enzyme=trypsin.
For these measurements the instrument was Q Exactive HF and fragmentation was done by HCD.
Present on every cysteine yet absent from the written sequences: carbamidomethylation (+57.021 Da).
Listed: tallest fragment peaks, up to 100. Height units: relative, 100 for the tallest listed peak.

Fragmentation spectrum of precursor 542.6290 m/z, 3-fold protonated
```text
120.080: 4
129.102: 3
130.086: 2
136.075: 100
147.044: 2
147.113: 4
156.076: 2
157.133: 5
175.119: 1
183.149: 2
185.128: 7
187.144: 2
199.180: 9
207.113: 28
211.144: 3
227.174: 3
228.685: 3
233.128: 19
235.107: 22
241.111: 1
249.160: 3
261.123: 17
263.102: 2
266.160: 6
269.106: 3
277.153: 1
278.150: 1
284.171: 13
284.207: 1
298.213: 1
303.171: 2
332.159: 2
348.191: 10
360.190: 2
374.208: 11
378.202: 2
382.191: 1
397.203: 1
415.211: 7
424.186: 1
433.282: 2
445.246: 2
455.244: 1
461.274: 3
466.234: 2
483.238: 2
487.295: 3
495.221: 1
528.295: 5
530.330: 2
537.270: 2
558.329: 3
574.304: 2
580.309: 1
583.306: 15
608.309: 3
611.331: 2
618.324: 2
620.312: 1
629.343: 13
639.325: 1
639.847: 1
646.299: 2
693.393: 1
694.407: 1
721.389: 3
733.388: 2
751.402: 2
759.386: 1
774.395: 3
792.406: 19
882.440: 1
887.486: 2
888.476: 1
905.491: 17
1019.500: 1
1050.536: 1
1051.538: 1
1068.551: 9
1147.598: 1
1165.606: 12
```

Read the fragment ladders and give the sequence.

With m/z 542.6290 and charge 3+, the precursor has a neutral mass of 1624.865 Da.

From the C-terminus, the y series, with water plus one proton (19.018) as its origin:
y1 147.113: +128.095 = K
y2 284.171: +137.058 = H
y3 415.211: +131.040 = M
y4 528.295: +113.084 = L/I
y5 629.343: +101.048 = T
y6 792.406: +163.063 = Y
y7 905.491: +113.085 = L/I
y8 1068.551: +163.060 = Y
y9 1165.606: +97.055 = P
Subtract the last y ion from the whole peptide (MH+): 460.27 = unidentified residues

b series read N-terminus first; origin at a proton (1.007):
b2 235.107: +234.100 = possibly A + Y, or F + S, or H + P (order not shown)
b3 348.191: +113.084 = L/I
b4 461.274: +113.083 = L/I
b5 558.329: +97.055 = P
b6 721.389: +163.060 = Y

What the steps support is <gap 234.100>LLPYLYTLMHK; they leave the rest open. Any L could be I.

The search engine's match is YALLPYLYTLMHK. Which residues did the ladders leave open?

234.100 Da is YA, whose residues add up to 234.100.
Calculated mass 1624.869 Da; observed 1624.865 Da.

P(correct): 99%
Identified fragments: y(1) 147.113, y(2) 284.171, y(3) 415.211, y(4) 528.295, y(5) 629.343, y(6) 792.406, y(7) 905.491, y(8) 1068.551, y(9) 1165.606, y(9)(2+) 583.306, y(10)(2+) 639.847, b(2) 235.107, b(3) 348.191, b(4) 461.274, b(5) 558.329, b(6) 721.389, y(1)-H2O 129.102, y(1)-NH3 130.086, y(2)-H2O 266.160, y(3)-H2O 397.203, y(5)-H2O 611.331, y(6)-H2O 774.395, y(7)-H2O 887.486, y(8)-H2O 1050.536, y(9)-H2O 1147.598, y(9)-H2O(2+) 574.304, a(2) 207.113, a(4) 433.282, a(5) 530.330, a(6) 693.393, internal-AL-CO 157.133, internal-LP-CO 183.149, internal-AL 185.128, internal-LL-CO 199.180, internal-LP 211.144, internal-LL 227.174, internal-PY-CO 233.128, internal-MH-CO 241.111, internal-YL-CO 249.160, internal-PY 261.123, internal-MH 269.106, internal-YL 277.153, internal-ALL 298.213, internal-LYT-H2O 360.190, internal-LPY 374.208, internal-LYT 378.202, internal-LMH 382.191, internal-TLMH 483.238, internal-PYLY 537.270, internal-PYLYTL 751.402, imm Y 136.075, y(8)-H2O 13C 1051.538